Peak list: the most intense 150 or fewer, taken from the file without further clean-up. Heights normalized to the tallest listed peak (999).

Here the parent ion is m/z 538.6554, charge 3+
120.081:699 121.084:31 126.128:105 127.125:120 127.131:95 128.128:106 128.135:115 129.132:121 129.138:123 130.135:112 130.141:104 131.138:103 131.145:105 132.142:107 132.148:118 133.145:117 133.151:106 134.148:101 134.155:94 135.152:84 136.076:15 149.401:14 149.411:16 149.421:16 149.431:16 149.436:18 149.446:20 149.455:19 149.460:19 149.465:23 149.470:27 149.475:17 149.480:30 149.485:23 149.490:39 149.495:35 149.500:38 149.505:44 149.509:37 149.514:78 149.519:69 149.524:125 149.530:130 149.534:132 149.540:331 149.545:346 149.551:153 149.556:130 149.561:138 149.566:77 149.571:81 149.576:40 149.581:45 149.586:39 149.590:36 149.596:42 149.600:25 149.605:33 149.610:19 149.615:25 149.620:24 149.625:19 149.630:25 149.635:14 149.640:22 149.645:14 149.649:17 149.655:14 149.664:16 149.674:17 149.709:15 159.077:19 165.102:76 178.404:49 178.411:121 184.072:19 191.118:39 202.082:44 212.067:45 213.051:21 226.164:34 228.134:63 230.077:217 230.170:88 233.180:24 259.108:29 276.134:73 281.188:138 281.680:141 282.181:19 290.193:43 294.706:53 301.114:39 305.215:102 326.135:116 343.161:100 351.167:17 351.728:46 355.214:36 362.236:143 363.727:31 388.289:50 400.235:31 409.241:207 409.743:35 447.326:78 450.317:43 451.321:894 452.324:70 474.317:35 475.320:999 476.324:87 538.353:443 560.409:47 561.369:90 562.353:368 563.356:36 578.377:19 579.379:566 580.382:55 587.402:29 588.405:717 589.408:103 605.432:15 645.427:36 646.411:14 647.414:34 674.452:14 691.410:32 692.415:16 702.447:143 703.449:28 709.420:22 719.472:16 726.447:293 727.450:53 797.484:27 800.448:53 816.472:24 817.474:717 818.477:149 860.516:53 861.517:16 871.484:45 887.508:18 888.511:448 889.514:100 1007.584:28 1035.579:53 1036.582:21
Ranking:
  (tmtpro)-GLLNDAFQK(tmtpro)	near certain
Modifications: a TMTpro tag on the N-terminus and a TMTpro tag on K9
Mass error: +0.6 ppm
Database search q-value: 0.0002
Measured neutral mass: 1612.944 Da
Peak annotations: b2 at 475.320 | y1 at 451.321 | b3 at 588.405 | b5 at 817.474 | imm F at 120.081 | y2 at 579.379 | b6 at 888.511 | y2-17 at 562.353 | y3 at 726.447 | ND internal at 230.077 | b5 isotope at 818.477 | b1 at 362.236 | b4 at 702.447 | y2-17(2+) at 281.680 | reporter at 129.138 | reporter at 129.132 | reporter at 127.125 | reporter at 132.148 | reporter at 133.145 | reporter at 128.135 | reporter at 130.135 | reporter at 132.142 | reporter at 133.151 | reporter at 128.128 | reporter at 131.145 | reporter at 126.128 | reporter at 130.141 | reporter at 131.138 | b3 isotope at 589.408 | tag ion at 305.215 | reporter at 134.148 | LND internal at 343.161 | b6 isotope at 889.514 | reporter at 127.131 | reporter at 134.155 | y2-18 at 561.369 | b2 isotope at 476.324 | reporter at 135.152 | a2 at 447.326 | FQ internal at 276.134 | y1 isotope at 452.324 | LN internal at 228.134 | y2 isotope at 580.382 | a6 at 860.516 | y3 isotope at 727.450 | b5-17 at 800.448 | b7 at 1035.579 | a3 at 560.409 | b6-17 at 871.484 | ND-28 internal at 202.082 | y2(2+) at 290.193 | NDA internal at 301.114 | y2-17 isotope at 563.356 | y3-17(2+) at 355.214 | y1(2+) at 226.164 | y3(2+) at 363.727 | imm F isotope at 121.084 | a7 at 1007.584 | b4 isotope at 703.449 | y4 at 797.484 | y3-17 at 709.420 | b7 isotope at 1036.582 | y2-17(2+) isotope at 282.181 | a6 isotope at 861.517 | a4 at 674.452

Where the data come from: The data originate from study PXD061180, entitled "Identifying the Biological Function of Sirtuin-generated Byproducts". This one is from Homo sapiens. Sample details: strain: HCT116; material: cell lysate; extract: soluble fraction after 48-58 °C heat gradient; multiplexed treatments: water control, O-acetyl-ADP-ribose, ADP-ribose, nicotinamide, NAD, AMP (1 mM each). Protease: trypsin. The peptide ions were fragmented by HCD; the mass spectrometer was Orbitrap Fusion Lumos.